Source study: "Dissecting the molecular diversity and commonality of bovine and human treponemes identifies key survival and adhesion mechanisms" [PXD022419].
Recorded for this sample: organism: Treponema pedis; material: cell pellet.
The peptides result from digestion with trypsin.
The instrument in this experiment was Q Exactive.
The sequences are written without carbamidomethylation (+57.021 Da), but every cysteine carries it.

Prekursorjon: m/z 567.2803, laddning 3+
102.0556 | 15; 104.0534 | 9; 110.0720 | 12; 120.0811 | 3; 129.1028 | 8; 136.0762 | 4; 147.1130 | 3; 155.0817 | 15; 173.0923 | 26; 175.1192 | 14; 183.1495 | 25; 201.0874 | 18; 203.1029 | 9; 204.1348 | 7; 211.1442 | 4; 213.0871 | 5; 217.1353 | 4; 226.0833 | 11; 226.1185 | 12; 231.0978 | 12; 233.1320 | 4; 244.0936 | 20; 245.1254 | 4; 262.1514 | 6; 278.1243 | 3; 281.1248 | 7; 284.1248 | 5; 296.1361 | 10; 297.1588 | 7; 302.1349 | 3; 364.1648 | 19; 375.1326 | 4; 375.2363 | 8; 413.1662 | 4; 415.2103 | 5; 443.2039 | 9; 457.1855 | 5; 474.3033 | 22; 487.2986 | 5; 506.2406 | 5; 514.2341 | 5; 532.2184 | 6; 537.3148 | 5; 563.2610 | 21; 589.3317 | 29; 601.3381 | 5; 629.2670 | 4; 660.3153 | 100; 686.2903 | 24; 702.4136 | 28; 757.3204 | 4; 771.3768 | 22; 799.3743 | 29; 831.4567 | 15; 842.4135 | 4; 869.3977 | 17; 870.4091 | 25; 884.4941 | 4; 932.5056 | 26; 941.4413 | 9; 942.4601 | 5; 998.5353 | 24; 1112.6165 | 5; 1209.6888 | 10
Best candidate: ASHFADGIAAVPGAACGK 99%
Formula: C73H114N22O23S; Calculated monoisotopic mass: 1698.8148 Da; Error: +2.5 ppm; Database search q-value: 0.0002; Source protein: Pyruvate, phosphate dikinase (ppdK, S6A7V9); Order not fixed by the main ion series: A1-S2
Assignments:
110.0720  imm H
120.0811  imm F
129.1028  y1-H2O
147.1130  y1
204.1348  y2
226.1185  internal PGA
244.0936  internal ADG
278.1243  b3-H2O
296.1361  b3
364.1648  y3
415.2103  a4
443.2039  b4
457.1855  internal PGAAC
506.2406  y5
514.2341  b5
563.2610  y6
629.2670  b6
660.3153  y7
686.2903  b7
771.3768  y16++
799.3743  b8
842.4135  a9
870.4091  b9
941.4413  b10
Probable second peptide in the scan: AETEIDVLSR (2+, m/z 566.80): y1 175.1192, b2 201.0874, y2 262.1514, b3 302.1349, y3 375.2363, y4 474.3033, y5 589.3317, y6 702.4136, y7 831.4567, y8 932.5056